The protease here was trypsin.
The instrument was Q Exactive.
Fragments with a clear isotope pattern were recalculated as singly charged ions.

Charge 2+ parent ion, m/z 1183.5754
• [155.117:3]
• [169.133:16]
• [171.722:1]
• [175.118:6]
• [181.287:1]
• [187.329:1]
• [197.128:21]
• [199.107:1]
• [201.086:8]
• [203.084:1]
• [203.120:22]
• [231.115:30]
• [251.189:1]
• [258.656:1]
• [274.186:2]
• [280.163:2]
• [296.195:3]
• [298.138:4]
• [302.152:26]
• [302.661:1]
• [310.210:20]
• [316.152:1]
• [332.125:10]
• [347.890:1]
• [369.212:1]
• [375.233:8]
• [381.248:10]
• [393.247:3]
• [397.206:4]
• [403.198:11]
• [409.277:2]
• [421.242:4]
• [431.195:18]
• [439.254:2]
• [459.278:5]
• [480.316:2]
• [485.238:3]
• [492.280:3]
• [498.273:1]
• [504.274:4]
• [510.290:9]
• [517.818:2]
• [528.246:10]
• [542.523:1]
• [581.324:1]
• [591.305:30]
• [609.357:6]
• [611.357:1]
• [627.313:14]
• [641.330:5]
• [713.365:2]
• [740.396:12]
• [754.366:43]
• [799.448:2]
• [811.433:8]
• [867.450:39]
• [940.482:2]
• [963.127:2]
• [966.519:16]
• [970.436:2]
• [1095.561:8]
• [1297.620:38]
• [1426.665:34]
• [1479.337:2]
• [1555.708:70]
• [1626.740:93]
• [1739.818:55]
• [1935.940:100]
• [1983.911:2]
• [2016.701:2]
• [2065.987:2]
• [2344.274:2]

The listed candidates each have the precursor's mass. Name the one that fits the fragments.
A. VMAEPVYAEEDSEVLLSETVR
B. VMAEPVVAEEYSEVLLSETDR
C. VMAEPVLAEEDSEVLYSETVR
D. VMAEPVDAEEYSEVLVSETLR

Which one? C, VMAEPVLAEEDSEVLYSETVR.

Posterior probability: 99%
Fragment ions: 169.133 (int. PV-CO); 175.118 (y1); 197.128 (int. PV); 201.086 (int. AE); 203.084 (int. MA); 203.120 (a2); 231.115 (b2); 274.186 (y2); 298.138 (int. AEP); 302.152 (b3); 310.210 (int. PVL); 332.125 (int. MAE); 375.233 (y3); 381.248 (int. PVLA); 397.206 (int. AEPV); 403.198 (a4); 431.195 (b4); 439.254 (int. EPVL); 504.274 (y4); 510.290 (int. PVLAE); 528.246 (b5); 591.305 (y5); 627.313 (b6); 740.396 (b7); 754.366 (y6); 811.433 (b8); 867.450 (y7); 940.482 (b9); 966.519 (y8); 1095.561 (y9); 1297.620 (y11); 1426.665 (y12); 1555.708 (y13); 1626.740 (y14); 1739.818 (y15); 1935.940 (y17)